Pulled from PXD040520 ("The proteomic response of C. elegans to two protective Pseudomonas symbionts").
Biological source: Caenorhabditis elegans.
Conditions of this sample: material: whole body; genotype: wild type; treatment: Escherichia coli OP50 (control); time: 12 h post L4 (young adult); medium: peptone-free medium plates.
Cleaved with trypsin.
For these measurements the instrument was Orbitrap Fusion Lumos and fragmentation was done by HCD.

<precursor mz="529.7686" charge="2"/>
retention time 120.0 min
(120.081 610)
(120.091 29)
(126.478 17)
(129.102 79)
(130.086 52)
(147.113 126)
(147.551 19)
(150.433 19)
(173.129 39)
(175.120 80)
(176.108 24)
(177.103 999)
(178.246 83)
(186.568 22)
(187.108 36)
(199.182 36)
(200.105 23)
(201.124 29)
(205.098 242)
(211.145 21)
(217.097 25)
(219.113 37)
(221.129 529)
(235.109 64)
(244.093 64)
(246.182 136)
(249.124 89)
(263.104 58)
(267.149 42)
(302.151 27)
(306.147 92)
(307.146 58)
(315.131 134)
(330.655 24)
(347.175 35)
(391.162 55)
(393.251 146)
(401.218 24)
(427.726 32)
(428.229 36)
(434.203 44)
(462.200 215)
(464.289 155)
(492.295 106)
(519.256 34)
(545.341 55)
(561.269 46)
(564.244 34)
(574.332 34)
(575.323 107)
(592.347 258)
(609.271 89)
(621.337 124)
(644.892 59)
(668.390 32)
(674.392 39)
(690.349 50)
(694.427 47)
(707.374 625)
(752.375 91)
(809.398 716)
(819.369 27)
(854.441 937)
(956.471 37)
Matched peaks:
147.11  y1
246.18  y2
393.25  y3
464.29  y4
592.35  y5
707.37  y6
854.44  y7
427.73  y7^2
205.10  b2
129.10  y1-18
130.09  y1-17
575.32  y5-17
690.35  y6-17
177.10  a2
200.11  int(QA)
219.11  int(AF)
235.11  int(FD-28)
244.09  int(DQ)
263.10  int(FD)
315.13  int(DQA)
347.18  int(QAF)
391.16  int(FDQ)
462.20  int(FDQA)
120.08  F immonium
Ranked matches:
* GFFDQAFVK: 0.99
Theoretical neutral mass: 1057.5233 Da | Error: -0.6 ppm | Explained intensity: 63% | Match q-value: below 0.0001 | Source protein: Cytochrome b-c1 complex subunit 8 (CELE_F45H10.2, O45525) | Species: Caenorhabditis elegans | Measured neutral mass: 1057.523 Da